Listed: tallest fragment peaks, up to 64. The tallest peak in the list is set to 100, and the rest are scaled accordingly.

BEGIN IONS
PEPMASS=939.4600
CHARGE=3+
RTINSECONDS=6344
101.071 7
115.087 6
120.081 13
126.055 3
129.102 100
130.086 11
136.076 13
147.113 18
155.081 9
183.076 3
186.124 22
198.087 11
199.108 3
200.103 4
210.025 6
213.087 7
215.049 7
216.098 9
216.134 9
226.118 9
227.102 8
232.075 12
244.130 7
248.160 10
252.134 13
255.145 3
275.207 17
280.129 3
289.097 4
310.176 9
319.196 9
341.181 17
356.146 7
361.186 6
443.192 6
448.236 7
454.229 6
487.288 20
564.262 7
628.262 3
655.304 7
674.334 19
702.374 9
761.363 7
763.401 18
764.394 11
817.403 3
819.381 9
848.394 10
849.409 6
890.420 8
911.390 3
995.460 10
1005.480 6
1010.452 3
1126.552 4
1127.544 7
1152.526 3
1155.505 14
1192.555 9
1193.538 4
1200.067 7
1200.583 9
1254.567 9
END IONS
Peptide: AC[Carbamidomethyl]GKFEISAIRDLTTGYDDSQPDKK at M+1 (confidence 90%)
Modified residues: carbamidomethylation on C2; Explained intensity: 42%; Cleavages seen: 11 of 24; Protein match: Phosphopentomutase (PGM2, Q96G03); Protein positions: 509-533
Assigned peaks:
m/z 101.071: imm(Q)
m/z 120.081: imm(F)
m/z 129.102: y1-H2O
m/z 130.086: y1-NH3
m/z 136.076: imm(Y)
m/z 147.113: y1
m/z 232.075: b2
m/z 275.207: y2
m/z 289.097: b3
m/z 341.181: int(PDK)
m/z 487.288: y4
m/z 564.262: b5
m/z 702.374: y6
m/z 817.403: y7
m/z 1005.480: y18^2+
m/z 1126.552: y20^2+
m/z 1152.526: y10
m/z 1200.067: y21^2+

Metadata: The sample derives from Homo sapiens. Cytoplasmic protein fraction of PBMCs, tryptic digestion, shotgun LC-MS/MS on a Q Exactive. The sample was digested using trypsin. The fragmentation method was HCD.